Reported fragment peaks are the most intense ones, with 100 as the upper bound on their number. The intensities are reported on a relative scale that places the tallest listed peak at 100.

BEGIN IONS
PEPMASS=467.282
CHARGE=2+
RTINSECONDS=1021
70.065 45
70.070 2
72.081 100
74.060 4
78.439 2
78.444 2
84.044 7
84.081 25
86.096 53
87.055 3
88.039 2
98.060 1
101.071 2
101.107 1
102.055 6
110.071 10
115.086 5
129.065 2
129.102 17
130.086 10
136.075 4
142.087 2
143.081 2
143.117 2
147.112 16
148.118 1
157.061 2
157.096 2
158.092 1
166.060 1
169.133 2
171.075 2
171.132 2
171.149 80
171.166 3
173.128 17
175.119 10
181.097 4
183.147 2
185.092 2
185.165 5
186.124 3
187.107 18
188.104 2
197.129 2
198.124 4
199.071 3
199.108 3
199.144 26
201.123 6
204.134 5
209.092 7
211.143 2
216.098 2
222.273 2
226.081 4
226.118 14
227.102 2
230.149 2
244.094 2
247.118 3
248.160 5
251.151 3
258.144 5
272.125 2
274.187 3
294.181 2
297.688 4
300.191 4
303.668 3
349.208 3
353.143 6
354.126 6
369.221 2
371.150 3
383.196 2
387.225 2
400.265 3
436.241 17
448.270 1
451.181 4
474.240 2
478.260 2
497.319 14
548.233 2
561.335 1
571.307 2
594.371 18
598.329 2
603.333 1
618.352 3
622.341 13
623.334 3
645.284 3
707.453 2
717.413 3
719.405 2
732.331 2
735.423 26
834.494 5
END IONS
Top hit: VVLK(+58.01)STTK
Reliability: more likely than not
Observed mass: 932.549 Da
Peak annotations:
| m/z | ion |
|---|---|
| 147.112 | y1 |
| 248.160 | y2 |
| 349.208 | y3 |
| 436.241 | y4 |
| 622.341 | y5 |
| 735.423 | y6 |
| 834.494 | y7 |
| 199.144 | b2 |
| 129.102 | y1-H2O |
| 130.086 | y1-NH3 |
| 230.149 | y2-H2O |
| 717.413 | y6-H2O |
| 171.149 | a2 |
| 300.191 | int. LK(+58.01) |
| 387.225 | int. LK(+58.01)S |
| 72.081 | immonium V |
| 74.060 | immonium T |
| 84.081 | immonium K-NH3 |
| 86.096 | immonium L/I |
| 101.107 | immonium K |

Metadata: The study covers Caenorhabditis elegans and Homo sapiens. The peptides result from digestion with trypsin. The fragmentation method was HCD, and the measurements were made on Q Exactive HF.